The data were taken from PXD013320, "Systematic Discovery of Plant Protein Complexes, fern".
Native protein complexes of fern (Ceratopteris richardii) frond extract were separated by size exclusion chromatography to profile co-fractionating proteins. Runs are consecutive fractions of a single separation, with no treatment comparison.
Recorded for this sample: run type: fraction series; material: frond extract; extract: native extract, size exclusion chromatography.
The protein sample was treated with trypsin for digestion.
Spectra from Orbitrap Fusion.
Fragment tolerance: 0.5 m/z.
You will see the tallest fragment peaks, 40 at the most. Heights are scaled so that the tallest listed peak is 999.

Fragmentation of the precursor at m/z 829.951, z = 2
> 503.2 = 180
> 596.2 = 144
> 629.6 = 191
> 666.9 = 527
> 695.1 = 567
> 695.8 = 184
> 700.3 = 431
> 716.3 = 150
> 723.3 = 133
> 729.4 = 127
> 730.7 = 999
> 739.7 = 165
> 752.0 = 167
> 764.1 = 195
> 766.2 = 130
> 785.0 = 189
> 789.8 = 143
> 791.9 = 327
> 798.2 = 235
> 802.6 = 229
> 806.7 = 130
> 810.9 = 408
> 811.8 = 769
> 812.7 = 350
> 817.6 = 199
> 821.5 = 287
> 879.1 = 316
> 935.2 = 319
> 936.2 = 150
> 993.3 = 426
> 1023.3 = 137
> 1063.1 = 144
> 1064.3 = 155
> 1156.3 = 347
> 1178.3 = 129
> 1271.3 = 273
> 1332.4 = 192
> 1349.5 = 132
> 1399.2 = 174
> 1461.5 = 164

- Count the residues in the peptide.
  16 residues in total.

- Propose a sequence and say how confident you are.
  VVAGPGDKPMIGVQYK
Chance of being right: 0.99

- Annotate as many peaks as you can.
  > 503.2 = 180 ?
> 596.2 = 144 b7
> 629.6 = 191 ?
> 666.9 = 527 y12²⁺
> 695.1 = 567 y13²⁺
> 695.8 = 184 ?
> 700.3 = 431 ?
> 716.3 = 150 ?
> 723.3 = 133 ?
> 729.4 = 127 ?
> 730.7 = 999 y14²⁺
> 739.7 = 165 ?
> 752.0 = 167 ?
> 764.1 = 195 ?
> 766.2 = 130 ?
> 785.0 = 189 ?
> 789.8 = 143 ?
> 791.9 = 327 ?
> 798.2 = 235 ?
> 802.6 = 229 ?
> 806.7 = 130 ?
> 810.9 = 408 ?
> 811.8 = 769 ?
> 812.7 = 350 ?
> 817.6 = 199 ?
> 821.5 = 287 ?
> 879.1 = 316 ?
> 935.2 = 319 y8
> 936.2 = 150 y8+i
> 993.3 = 426 ?
> 1023.3 = 137 ?
> 1063.1 = 144 ?
> 1064.3 = 155 ?
> 1156.3 = 347 ?
> 1178.3 = 129 y10
> 1271.3 = 273 ?
> 1332.4 = 192 y12
> 1349.5 = 132 b14
> 1399.2 = 174 ?
> 1461.5 = 164 ?